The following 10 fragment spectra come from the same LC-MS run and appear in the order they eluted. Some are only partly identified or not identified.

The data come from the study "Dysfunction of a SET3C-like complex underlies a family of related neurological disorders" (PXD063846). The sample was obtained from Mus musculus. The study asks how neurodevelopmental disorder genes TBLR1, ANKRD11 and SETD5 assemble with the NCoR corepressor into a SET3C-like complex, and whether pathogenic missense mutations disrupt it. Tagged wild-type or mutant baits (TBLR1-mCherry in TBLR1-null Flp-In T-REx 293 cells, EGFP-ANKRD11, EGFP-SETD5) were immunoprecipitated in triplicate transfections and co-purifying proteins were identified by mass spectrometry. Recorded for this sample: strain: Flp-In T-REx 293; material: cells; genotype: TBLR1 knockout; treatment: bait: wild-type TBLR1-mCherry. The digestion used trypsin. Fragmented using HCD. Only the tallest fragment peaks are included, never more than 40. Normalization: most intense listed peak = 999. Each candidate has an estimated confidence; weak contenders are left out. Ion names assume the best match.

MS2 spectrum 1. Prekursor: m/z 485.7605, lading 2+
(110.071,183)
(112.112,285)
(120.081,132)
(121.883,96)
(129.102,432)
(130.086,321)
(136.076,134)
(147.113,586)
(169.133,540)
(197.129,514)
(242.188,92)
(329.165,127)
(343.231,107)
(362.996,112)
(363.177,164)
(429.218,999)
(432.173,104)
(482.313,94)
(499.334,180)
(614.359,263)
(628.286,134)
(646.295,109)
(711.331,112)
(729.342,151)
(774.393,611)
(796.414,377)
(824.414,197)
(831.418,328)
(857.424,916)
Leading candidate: unknown

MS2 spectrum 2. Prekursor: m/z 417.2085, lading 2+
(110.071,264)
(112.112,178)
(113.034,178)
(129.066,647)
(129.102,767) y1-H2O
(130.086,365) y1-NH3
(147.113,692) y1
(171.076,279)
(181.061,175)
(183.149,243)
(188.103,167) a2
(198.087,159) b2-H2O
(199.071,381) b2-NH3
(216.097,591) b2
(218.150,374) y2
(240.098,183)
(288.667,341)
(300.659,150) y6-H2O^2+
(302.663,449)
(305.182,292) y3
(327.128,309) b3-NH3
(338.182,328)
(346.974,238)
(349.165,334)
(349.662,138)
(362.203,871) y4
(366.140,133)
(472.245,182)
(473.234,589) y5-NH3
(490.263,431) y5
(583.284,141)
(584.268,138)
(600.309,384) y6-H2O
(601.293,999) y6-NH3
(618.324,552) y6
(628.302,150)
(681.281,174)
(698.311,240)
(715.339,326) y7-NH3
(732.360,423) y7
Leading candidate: TNQQGSAK
Estimated probability: 99%

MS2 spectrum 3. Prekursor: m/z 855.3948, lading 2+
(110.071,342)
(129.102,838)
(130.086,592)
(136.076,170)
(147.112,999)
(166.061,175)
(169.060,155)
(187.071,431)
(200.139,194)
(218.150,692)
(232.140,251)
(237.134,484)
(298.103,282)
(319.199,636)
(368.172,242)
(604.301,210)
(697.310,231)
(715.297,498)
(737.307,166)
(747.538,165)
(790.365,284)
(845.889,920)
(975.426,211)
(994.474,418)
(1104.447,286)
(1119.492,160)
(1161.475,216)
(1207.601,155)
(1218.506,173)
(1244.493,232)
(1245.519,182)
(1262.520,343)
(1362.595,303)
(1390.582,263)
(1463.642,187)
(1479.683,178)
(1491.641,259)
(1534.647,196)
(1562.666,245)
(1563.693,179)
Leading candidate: no confident match

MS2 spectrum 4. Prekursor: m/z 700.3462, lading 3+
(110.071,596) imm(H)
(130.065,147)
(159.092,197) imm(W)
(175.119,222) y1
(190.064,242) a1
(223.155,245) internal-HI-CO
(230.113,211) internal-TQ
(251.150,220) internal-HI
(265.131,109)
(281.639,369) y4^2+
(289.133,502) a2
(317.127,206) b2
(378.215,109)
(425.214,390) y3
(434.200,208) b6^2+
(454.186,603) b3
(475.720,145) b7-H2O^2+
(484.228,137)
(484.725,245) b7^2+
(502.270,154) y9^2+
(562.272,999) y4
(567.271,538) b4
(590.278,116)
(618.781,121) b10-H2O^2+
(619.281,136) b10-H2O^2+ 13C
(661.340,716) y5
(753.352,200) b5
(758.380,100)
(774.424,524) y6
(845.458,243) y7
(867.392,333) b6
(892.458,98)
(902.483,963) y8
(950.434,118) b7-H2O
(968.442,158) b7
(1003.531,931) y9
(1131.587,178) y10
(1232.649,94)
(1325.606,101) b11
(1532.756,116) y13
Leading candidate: [Carbamidomethyl]-C[Carbamidomethyl]VHIWNTQTGALVHSYR
Estimated probability: 70%
Alternative assignments: another sequence or form (30%)

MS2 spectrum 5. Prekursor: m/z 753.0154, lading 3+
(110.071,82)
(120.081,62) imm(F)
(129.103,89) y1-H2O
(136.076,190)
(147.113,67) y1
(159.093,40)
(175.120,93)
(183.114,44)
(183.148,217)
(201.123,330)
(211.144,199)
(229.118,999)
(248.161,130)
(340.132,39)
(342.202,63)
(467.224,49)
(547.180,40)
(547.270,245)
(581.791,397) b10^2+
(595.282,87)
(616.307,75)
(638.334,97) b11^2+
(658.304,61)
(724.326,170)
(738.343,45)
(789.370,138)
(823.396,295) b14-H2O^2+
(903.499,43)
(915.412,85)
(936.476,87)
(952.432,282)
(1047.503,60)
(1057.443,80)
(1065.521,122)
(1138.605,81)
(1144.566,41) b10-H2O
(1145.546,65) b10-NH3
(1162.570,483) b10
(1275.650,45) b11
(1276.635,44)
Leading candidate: KMVEEVFNNAIDC[Carbamidomethyl]LSDEDK at M+1
Estimated probability: 35%
Alternative assignments: another sequence or form (65%)

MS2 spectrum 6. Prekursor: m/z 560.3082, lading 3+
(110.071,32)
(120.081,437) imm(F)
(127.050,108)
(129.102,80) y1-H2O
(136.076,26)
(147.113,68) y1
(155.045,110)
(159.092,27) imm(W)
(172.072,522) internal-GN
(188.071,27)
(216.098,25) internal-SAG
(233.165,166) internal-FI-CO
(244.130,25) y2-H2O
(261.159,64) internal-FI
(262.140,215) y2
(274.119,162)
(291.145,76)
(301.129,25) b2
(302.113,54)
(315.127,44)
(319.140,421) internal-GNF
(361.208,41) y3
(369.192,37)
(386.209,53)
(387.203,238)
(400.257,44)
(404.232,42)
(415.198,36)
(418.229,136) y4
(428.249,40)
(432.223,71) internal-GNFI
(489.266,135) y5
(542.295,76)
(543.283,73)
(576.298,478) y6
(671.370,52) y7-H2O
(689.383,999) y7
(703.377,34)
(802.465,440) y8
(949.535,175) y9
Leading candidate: WNKKGNFILSAGVDK at M+2
Estimated probability: 55%
Alternative assignments: WN[Deamidated]KKGNFILSAGVDK at M+1 (25%); WNKKGN[Deamidated]FILSAGVDK at M+1 (10%)

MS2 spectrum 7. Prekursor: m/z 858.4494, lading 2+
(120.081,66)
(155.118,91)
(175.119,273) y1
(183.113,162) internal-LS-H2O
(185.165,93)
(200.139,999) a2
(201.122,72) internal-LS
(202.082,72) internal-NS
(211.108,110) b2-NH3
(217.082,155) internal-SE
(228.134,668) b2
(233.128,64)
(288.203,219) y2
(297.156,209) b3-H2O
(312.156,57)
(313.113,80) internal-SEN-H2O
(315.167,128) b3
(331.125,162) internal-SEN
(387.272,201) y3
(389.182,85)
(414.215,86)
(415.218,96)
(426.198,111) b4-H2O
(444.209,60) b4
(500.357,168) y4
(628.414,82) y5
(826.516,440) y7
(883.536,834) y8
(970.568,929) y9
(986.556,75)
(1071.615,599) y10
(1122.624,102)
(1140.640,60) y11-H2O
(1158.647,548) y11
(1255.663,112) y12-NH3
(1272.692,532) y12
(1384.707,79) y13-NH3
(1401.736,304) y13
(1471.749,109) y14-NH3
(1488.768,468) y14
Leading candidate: NLSENSTSGPTQLVLR
Estimated probability: 99%

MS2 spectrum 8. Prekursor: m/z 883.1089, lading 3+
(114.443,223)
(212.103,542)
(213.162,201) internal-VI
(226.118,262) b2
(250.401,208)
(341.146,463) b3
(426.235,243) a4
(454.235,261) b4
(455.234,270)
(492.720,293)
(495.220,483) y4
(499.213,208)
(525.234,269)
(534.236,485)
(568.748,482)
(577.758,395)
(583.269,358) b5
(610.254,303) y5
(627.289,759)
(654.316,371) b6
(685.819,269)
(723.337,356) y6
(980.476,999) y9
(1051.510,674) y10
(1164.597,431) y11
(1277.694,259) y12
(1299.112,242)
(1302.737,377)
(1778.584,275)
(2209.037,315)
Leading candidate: [Delta:H(2)C(2)]-AQDIEAGDGTTSVVIIAGSLLDSC[Carbamidomethyl]TK
Estimated probability: 40%
Alternative assignments: another sequence or form (60%)

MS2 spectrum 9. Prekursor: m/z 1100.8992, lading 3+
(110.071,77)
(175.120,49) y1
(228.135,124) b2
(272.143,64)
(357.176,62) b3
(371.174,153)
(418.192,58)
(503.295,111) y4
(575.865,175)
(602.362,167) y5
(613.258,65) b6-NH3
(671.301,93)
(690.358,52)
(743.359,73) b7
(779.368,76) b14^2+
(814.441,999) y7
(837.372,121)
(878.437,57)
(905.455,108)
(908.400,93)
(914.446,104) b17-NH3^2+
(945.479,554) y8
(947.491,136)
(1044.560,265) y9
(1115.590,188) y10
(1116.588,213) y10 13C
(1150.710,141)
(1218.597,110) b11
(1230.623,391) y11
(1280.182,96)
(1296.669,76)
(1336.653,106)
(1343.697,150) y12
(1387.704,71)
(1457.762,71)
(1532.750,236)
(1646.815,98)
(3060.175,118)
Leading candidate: INEDGTLFDGRPIESLSLIDAVMPDVVQTR
Estimated probability: 90%

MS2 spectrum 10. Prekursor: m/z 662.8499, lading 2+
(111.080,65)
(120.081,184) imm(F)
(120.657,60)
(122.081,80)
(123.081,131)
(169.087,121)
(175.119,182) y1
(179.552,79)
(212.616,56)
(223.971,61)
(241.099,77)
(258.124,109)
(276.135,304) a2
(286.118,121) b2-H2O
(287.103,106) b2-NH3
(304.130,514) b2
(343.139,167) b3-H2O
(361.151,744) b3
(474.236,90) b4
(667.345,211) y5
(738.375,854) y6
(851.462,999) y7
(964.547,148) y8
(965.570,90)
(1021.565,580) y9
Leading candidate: [Acetyl]-NFGLIASYLER
Estimated probability: 60%
Alternative assignments: another sequence or form (40%)